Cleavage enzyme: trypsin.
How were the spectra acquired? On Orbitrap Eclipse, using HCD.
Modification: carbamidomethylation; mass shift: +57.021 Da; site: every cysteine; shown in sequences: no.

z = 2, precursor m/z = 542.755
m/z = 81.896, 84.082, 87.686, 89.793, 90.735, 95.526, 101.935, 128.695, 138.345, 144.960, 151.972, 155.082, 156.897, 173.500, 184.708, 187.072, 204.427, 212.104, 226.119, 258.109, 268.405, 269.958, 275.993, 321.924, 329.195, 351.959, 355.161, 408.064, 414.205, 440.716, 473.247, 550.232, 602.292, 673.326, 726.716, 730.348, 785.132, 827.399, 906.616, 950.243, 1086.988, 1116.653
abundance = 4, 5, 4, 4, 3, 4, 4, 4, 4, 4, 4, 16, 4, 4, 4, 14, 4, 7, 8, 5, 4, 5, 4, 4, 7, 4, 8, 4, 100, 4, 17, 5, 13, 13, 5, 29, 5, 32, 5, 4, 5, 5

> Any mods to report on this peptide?
None.

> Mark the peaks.
329.195 = y_3 +PGR, 473.247 = y_5 +GS, 602.292 = y_6 +E, 673.326 = y_7 +A, 730.348 = y_8 +G, 827.399 = y_9 +P, 414.205 = y_9++, 187.072 = b_2 +EG, 258.109 = b_3 +A, 355.161 = b_4 +P, 440.716 = y_10-H2O++, 155.082 = internal-PG, 226.119 = internal-GAP

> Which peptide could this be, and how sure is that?
EGAPGAEGSPGR (99%)

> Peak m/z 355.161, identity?
The peak at m/z 355.161 is the ion b_4, which here means the first 4 residues (EGAP), charge 1+.